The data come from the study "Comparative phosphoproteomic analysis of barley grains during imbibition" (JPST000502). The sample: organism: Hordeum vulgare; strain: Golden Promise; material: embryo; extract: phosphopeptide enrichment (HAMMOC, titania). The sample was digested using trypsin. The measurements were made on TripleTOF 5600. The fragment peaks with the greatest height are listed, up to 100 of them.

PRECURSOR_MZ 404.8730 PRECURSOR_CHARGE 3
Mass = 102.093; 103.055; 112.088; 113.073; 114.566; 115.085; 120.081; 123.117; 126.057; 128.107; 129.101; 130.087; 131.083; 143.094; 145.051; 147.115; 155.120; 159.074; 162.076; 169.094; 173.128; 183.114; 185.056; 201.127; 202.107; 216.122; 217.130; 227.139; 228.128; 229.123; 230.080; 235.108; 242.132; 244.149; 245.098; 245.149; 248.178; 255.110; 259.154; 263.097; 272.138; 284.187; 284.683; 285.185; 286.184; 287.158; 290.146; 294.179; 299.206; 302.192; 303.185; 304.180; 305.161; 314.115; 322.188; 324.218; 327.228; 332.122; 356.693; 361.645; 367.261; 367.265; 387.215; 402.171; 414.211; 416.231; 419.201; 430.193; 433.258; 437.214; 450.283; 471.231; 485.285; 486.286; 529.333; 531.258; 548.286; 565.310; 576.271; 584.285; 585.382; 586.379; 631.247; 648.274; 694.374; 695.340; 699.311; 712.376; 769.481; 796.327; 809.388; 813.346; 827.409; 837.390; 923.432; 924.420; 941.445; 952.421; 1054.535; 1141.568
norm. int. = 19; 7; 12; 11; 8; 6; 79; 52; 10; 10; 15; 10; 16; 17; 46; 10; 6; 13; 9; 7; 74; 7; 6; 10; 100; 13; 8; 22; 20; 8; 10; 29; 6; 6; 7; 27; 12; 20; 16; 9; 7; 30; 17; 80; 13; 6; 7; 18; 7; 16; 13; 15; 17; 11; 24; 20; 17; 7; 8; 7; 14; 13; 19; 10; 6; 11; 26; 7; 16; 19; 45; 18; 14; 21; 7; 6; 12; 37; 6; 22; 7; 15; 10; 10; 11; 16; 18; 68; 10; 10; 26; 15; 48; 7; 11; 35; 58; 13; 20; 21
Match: ASLNDFDRFK
How sure: 0.99
Other contenders: none close
Mods: none | Molecular formula: C54H81N15O17 | Monoisotopic mass: 1211.5935 Da | Precursor mass error: +3.0 ppm | Bonds covered: 9 of 9 | Order not fixed by the main ion series: none
Assigned peaks: R-NH3 immonium 112.09, F immonium 120.08, y1-H2O 129.10, y1-NH3 130.09, a2 131.08, y1 147.12, b2 159.07, y3-NH3++ 217.13, y2 294.18, y5++ 356.69, y6++ 414.21, int SLND 430.19, y3-NH3 433.26, y3 450.28, y7++ 471.23, y4-NH3 548.29, y4 565.31, y5-H2O 694.37, y5-NH3 695.34, y5 712.38, y6-H2O 809.39, y6 827.41, y7-H2O 923.43, y7-NH3 924.42, y7 941.45, y8 1054.54, y9 1141.57